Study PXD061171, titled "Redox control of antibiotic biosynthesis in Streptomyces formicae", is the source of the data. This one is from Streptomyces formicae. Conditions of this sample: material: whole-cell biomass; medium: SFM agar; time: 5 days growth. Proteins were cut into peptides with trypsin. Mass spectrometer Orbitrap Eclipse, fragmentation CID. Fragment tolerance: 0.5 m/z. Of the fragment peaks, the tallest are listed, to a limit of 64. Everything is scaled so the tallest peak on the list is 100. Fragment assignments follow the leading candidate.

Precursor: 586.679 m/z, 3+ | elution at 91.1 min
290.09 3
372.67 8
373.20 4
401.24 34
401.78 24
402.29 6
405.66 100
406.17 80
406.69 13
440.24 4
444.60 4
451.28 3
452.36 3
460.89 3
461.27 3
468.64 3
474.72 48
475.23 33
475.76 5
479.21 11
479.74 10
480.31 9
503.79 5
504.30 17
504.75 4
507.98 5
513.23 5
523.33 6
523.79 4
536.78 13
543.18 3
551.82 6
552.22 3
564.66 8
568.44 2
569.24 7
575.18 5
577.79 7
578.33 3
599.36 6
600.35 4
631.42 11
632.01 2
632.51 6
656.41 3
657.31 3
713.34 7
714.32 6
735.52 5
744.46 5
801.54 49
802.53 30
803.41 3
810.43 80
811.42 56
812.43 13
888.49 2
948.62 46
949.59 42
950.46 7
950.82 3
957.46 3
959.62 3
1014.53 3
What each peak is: y2 +DR 290.09 | y5 +PVI 599.36 | y6 +G 656.41 | y7 +G 713.34 | y8 +P 810.43 | y8^2+ 405.66 | y9 +F 957.46 | y9^2+ 479.21 | y10 +G 1014.53 | y10^2+ 507.98 | b3 +(tmtpro)-VLN 631.42 | b4 +L 744.46 | b5 +G 801.54 | b5^2+ 401.24 | b6 +F 948.62 | b7^2+ +P 523.33 | b8^2+ +G 551.82 | b5 M+1 802.53
Plausible peptides:
* (tmtpro)-VLNLGFPGGPVIDR, 99%
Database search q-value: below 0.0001 | Precursor neutral mass: 1757.015 Da